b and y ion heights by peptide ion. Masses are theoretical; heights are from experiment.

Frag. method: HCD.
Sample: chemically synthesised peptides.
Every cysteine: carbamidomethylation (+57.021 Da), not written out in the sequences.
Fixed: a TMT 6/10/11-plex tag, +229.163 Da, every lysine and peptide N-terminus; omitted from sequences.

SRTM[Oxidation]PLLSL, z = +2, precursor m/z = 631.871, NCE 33
132.102 11 y1
219.134 59 y2
317.202 2 b1
332.218 9 y3
361.197 15 b4++
409.723 4 b5++
466.265 64 b6++
473.303 4 b2
522.807 100 b7++
542.355 10 y5
566.323 53 b8++
574.351 3 b3
721.386 6 b4
931.523 5 b6
1044.607 11 b7
1131.639 1 b8

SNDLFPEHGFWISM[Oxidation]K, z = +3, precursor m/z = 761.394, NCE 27
376.276 17 y1
546.272 33 b3
585.293 50 b8++
610.343 67 y3
613.804 83 b9++
625.831 33 y8++
687.338 100 b10++
723.427 50 y4
738.879 50 y10++
780.378 67 b11++
806.425 50 b5
836.920 50 b12++
909.507 33 y5
1032.520 33 b7
1113.596 17 y7

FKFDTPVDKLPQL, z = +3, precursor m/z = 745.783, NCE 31
357.213 14 y3
367.752 2 b2++
441.286 2 b3++
470.297 2 y4
498.800 100 b4++
549.323 20 b5++
569.855 3 y8++
647.384 6 b7++
704.897 32 b8++
827.555 12 y5
883.526 15 b9++
940.068 14 b10++
942.582 5 y6
996.592 4 b4
1097.640 3 b5
1138.703 7 y8
1239.751 17 y9
1408.788 1 b8

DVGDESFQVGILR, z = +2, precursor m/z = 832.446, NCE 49
175.119 66 y1
288.203 11 y2
345.197 100 b1
401.287 3 y3
444.266 20 b2
458.309 7 y4
501.287 15 b3
557.377 5 y5
616.314 74 b4
685.436 2 y6
745.357 38 b5
832.389 29 b6
919.536 4 y8
979.457 6 b7
1048.579 4 y9
1107.516 5 b8
1319.695 2 y12

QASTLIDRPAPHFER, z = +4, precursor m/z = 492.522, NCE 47
120.081 28 imm F
175.119 62 y1
226.119 3 y3++
229.119 3 y5+++
294.648 9 y4++
304.162 12 y2
343.174 7 y5++
358.229 100 b1
427.219 2 y7++
429.266 47 b2
451.230 29 y3
505.270 8 y8++
516.298 28 b3
555.309 3 b13+++
557.825 6 b8++
562.783 2 y9++
588.289 10 y4
606.351 4 b9++
617.346 14 b4
619.325 4 y10++
641.869 3 b10++
675.867 1 y11++
685.342 10 y5
730.430 5 b5
756.379 3 y6
843.514 1 b6
853.432 12 y7
958.541 2 b7

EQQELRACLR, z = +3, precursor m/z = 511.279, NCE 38
175.119 38 y1
260.139 1 y4++
288.203 6 y2
338.190 3 y5++
359.213 16 b1
394.732 100 y6++
448.234 10 y3
487.271 24 b2
507.283 11 b6++
519.271 34 y4
523.282 4 y8++
542.801 3 b7++
587.311 18 y9++
615.330 25 b3
622.816 22 b8++
679.358 10 b9++
744.373 26 b4
857.457 3 b5

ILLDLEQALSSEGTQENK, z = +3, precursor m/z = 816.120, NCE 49
343.254 26 b1
376.276 11 y1
456.338 26 b2
490.319 11 y2
569.422 15 b3
619.361 7 y3
684.449 100 b4
747.420 2 y4
797.533 25 b5
848.468 1 y5
905.489 2 y6
926.576 18 b6
1054.635 4 b7
1125.672 1 b8

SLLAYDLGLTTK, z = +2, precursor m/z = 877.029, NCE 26
317.202 19 b1
376.276 31 y1
430.286 38 b2
477.323 25 y2
543.370 62 b3
578.371 44 y3
614.407 56 b4
691.455 12 y4
748.477 50 y5
777.471 38 b5
861.561 100 y6
892.498 100 b6
976.588 38 y7
1005.582 31 b7
1062.603 12 b8
1139.651 38 y8
1175.687 19 b9
1210.688 38 y9
1276.735 12 b10
1323.772 19 y10
1436.856 6 y11

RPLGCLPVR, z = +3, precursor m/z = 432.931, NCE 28
175.119 80 y1
186.124 10 y3++
193.639 10 b1++
242.666 2 y4++
274.187 4 y2
298.708 2 b3++
322.681 1 y5++
327.218 8 b4++
371.240 74 y3
386.271 4 b1
407.234 56 b5++
407.734 18 y7++
456.260 6 y8++
463.776 100 b6++
484.324 22 y4
512.302 53 b7++
561.836 46 b8++
644.355 14 y5
653.430 2 b4
701.376 34 y6
813.460 3 b5
814.460 7 y7
911.513 19 y8
926.544 11 b6

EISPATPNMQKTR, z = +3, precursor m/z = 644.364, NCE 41
175.119 30 y1
276.167 6 y2
317.216 1 y3++
359.213 90 b1
381.245 3 y4++
446.765 5 y5++
472.297 51 b2
503.787 2 y6++
552.313 41 y7++
559.329 100 b3
602.837 11 y8++
633.424 6 y3
638.356 10 y9++
656.382 5 b4
686.882 35 y10++
727.419 51 b5
730.398 20 y11++
761.483 7 y4
786.940 7 y12++
828.466 32 b6
892.524 9 y5
1006.567 10 y6
1039.562 4 b8
1103.619 60 y7
1170.603 3 b9
1204.667 9 y8
1275.704 9 y9
1372.757 22 y10
1459.789 7 y11
1572.873 2 y12

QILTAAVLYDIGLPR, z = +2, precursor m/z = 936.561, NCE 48
175.119 19 y1
272.172 26 y2
358.229 100 b1
385.256 3 y3
442.277 8 y4
471.313 29 b2
555.361 43 y5
584.397 14 b3
670.388 2 y6
685.445 10 b4
756.482 11 b5
827.519 14 b6
926.587 4 b7
1187.678 1 y11